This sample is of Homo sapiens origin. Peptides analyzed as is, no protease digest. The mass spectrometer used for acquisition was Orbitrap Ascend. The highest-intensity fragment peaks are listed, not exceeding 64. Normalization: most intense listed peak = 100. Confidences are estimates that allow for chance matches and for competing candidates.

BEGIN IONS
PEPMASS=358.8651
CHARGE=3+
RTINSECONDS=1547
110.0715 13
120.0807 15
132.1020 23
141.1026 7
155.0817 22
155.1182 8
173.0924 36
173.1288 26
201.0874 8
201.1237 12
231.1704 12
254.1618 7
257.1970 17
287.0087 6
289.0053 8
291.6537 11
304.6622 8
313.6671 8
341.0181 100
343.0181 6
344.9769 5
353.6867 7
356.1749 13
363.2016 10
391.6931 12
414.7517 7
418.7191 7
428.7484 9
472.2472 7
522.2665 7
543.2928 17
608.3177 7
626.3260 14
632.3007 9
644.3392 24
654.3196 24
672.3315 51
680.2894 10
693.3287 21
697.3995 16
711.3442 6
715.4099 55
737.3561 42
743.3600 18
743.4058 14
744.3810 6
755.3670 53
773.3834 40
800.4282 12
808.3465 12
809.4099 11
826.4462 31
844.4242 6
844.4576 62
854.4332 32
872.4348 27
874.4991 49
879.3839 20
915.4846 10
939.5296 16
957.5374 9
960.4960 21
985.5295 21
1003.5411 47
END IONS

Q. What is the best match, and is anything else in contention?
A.
1. AEEREKTVL [90%]
2. SREGLTEAVL [5%]
More than one sequence is compatible with the scan.

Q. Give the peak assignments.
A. y1 = 132.1020; a2 = 173.0924; b2 = 201.0874; y2 = 231.1704; y7-H2O++ = 428.7484; b8++ = 472.2472; b7 = 844.4242; y7 = 874.4991; y8-H2O = 985.5295; y8 = 1003.5411

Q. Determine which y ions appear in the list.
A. y1, y2, y7 and y8.

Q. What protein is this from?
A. Cingulin (CGN, Q9P2M7), residues 1063 to 1071.

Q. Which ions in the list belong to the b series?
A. b2, b7 and b8.

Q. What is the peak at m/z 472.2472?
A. It is b8++ at m/z 472.2472: the first 8 residues (AEEREKTV), charge 2+.